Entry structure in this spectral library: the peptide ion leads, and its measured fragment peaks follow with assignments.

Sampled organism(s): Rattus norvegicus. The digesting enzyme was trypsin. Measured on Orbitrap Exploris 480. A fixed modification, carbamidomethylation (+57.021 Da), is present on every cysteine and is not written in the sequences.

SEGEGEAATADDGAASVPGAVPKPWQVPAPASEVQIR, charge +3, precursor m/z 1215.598
* Mz = 226.332 | RelativeIntensity = 999
* Mz = 1067.584 | RelativeIntensity = 886 | ion = y10
* Mz = 2127.171 | RelativeIntensity = 799 | ion = y20
* Mz = 1802.990 | RelativeIntensity = 692 | ion = y16
* Mz = 1577.844 | RelativeIntensity = 419 | ion = y14
* Mz = 902.498 | RelativeIntensity = 416
* Mz = 2430.248 | RelativeIntensity = 328
* Mz = 226.155 | RelativeIntensity = 285 | ion = int(PK)
* Mz = 204.087 | RelativeIntensity = 223
* Mz = 226.316 | RelativeIntensity = 223
* Mz = 138.055 | RelativeIntensity = 221
* Mz = 736.415 | RelativeIntensity = 177 | ion = int(PKPWQV)
* Mz = 2413.259 | RelativeIntensity = 158
* Mz = 129.102 | RelativeIntensity = 143
* Mz = 899.493 | RelativeIntensity = 135 | ion = y8
* Mz = 2914.501 | RelativeIntensity = 128 | ion = y29
* Mz = 1060.596 | RelativeIntensity = 122
* Mz = 2285.198 | RelativeIntensity = 118
* Mz = 713.274 | RelativeIntensity = 115 | ion = b8-H2O
* Mz = 126.055 | RelativeIntensity = 114
* Mz = 642.233 | RelativeIntensity = 112 | ion = b7-H2O
* Mz = 2627.385 | RelativeIntensity = 112 | ion = y26
* Mz = 187.071 | RelativeIntensity = 112 | ion = int(EG)
* Mz = 325.187 | RelativeIntensity = 108 | ion = int(QVP)
* Mz = 1166.657 | RelativeIntensity = 105 | ion = y11
* Mz = 1157.639 | RelativeIntensity = 104
* Mz = 168.066 | RelativeIntensity = 100
* Mz = 226.119 | RelativeIntensity = 97 | ion = int(PGA)
* Mz = 2512.375 | RelativeIntensity = 94 | ion = y25
* Mz = 550.337 | RelativeIntensity = 93 | ion = int(PGAVPK)
* Mz = 175.119 | RelativeIntensity = 91 | ion = y1
* Mz = 2742.435 | RelativeIntensity = 90 | ion = y27
* Mz = 217.083 | RelativeIntensity = 89 | ion = b2
* Mz = 571.202 | RelativeIntensity = 88 | ion = b6-H2O
* Mz = 2813.464 | RelativeIntensity = 87 | ion = y28
* Mz = 412.198 | RelativeIntensity = 84 | ion = int(PWQ)
* Mz = 1577.851 | RelativeIntensity = 83
* Mz = 274.104 | RelativeIntensity = 83 | ion = b3
* Mz = 1195.979 | RelativeIntensity = 82
* Mz = 515.332 | RelativeIntensity = 77 | ion = y4
* Mz = 1294.727 | RelativeIntensity = 76 | ion = y12
* Mz = 2384.299 | RelativeIntensity = 72 | ion = y23
* Mz = 511.269 | RelativeIntensity = 71 | ion = int(PWQV)
* Mz = 346.246 | RelativeIntensity = 70
* Mz = 814.326 | RelativeIntensity = 70 | ion = b9-H2O
* Mz = 258.109 | RelativeIntensity = 69 | ion = int(GEA)
* Mz = 637.347 | RelativeIntensity = 65 | ion = int(PKPWQ)
* Mz = 226.307 | RelativeIntensity = 65
* Mz = 961.527 | RelativeIntensity = 64
* Mz = 3056.591 | RelativeIntensity = 64 | ion = y31
* Mz = 731.286 | RelativeIntensity = 64 | ion = b8
* Mz = 1622.340 | RelativeIntensity = 63
* Mz = 2313.283 | RelativeIntensity = 63 | ion = y22
* Mz = 1902.065 | RelativeIntensity = 62 | ion = y17
* Mz = 1242.710 | RelativeIntensity = 59
* Mz = 403.146 | RelativeIntensity = 59 | ion = b4
* Mz = 1454.855 | RelativeIntensity = 58
* Mz = 244.093 | RelativeIntensity = 57 | ion = int(GEG)
* Mz = 527.209 | RelativeIntensity = 54
* Mz = 210.026 | RelativeIntensity = 54
* Mz = 2985.565 | RelativeIntensity = 53 | ion = y30
* Mz = 2304.330 | RelativeIntensity = 52
* Mz = 297.193 | RelativeIntensity = 51
* Mz = 589.210 | RelativeIntensity = 50 | ion = b6
Reliability: near certain

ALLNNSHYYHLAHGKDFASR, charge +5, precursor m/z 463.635
* Mz = 926.484 | RelativeIntensity = 999
* Mz = 768.414 | RelativeIntensity = 431
* Mz = 655.331 | RelativeIntensity = 403
* Mz = 584.294 | RelativeIntensity = 324
* Mz = 156.077 | RelativeIntensity = 294
* Mz = 272.161 | RelativeIntensity = 188
* Mz = 159.076 | RelativeIntensity = 185
* Mz = 131.082 | RelativeIntensity = 170
* Mz = 226.332 | RelativeIntensity = 115
* Mz = 157.134 | RelativeIntensity = 114 | ion = a2
* Mz = 319.141 | RelativeIntensity = 113
* Mz = 447.235 | RelativeIntensity = 112
* Mz = 771.416 | RelativeIntensity = 104
* Mz = 839.452 | RelativeIntensity = 100
* Mz = 789.424 | RelativeIntensity = 71
* Mz = 480.257 | RelativeIntensity = 65 | ion = y4
* Mz = 608.351 | RelativeIntensity = 62
* Mz = 266.161 | RelativeIntensity = 53
* Mz = 500.262 | RelativeIntensity = 47
* Mz = 120.081 | RelativeIntensity = 44 | ion = immonium F
* Mz = 185.128 | RelativeIntensity = 42 | ion = b2
* Mz = 337.198 | RelativeIntensity = 41
* Mz = 227.139 | RelativeIntensity = 40
* Mz = 136.076 | RelativeIntensity = 40 | ion = immonium Y
* Mz = 452.263 | RelativeIntensity = 39
* Mz = 234.124 | RelativeIntensity = 37
* Mz = 343.198 | RelativeIntensity = 35
* Mz = 571.320 | RelativeIntensity = 35
* Mz = 613.347 | RelativeIntensity = 34
* Mz = 209.103 | RelativeIntensity = 32
* Mz = 948.456 | RelativeIntensity = 29
* Mz = 2016.940 | RelativeIntensity = 28 | ion = y17
* Mz = 780.401 | RelativeIntensity = 28 | ion = y7
* Mz = 1564.762 | RelativeIntensity = 24 | ion = y13
* Mz = 917.459 | RelativeIntensity = 24 | ion = y8
* Mz = 322.187 | RelativeIntensity = 24
* Mz = 1128.540 | RelativeIntensity = 23
* Mz = 129.102 | RelativeIntensity = 21
* Mz = 880.479 | RelativeIntensity = 21
* Mz = 450.282 | RelativeIntensity = 20
* Mz = 568.615 | RelativeIntensity = 18
* Mz = 199.181 | RelativeIntensity = 16
* Mz = 175.119 | RelativeIntensity = 16 | ion = y1
* Mz = 567.946 | RelativeIntensity = 15 | ion = y14(3+)
* Mz = 1101.577 | RelativeIntensity = 15 | ion = y10
* Mz = 595.283 | RelativeIntensity = 14 | ion = y5
* Mz = 708.378 | RelativeIntensity = 13
* Mz = 504.297 | RelativeIntensity = 13
* Mz = 283.645 | RelativeIntensity = 12
* Mz = 1902.906 | RelativeIntensity = 12 | ion = y16
* Mz = 437.220 | RelativeIntensity = 12
* Mz = 226.316 | RelativeIntensity = 11
* Mz = 975.471 | RelativeIntensity = 11
* Mz = 701.352 | RelativeIntensity = 11 | ion = y12(2+)
* Mz = 631.359 | RelativeIntensity = 11
* Mz = 661.308 | RelativeIntensity = 10
* Mz = 596.955 | RelativeIntensity = 10 | ion = y15(3+)
* Mz = 620.821 | RelativeIntensity = 10
Reliability: near certain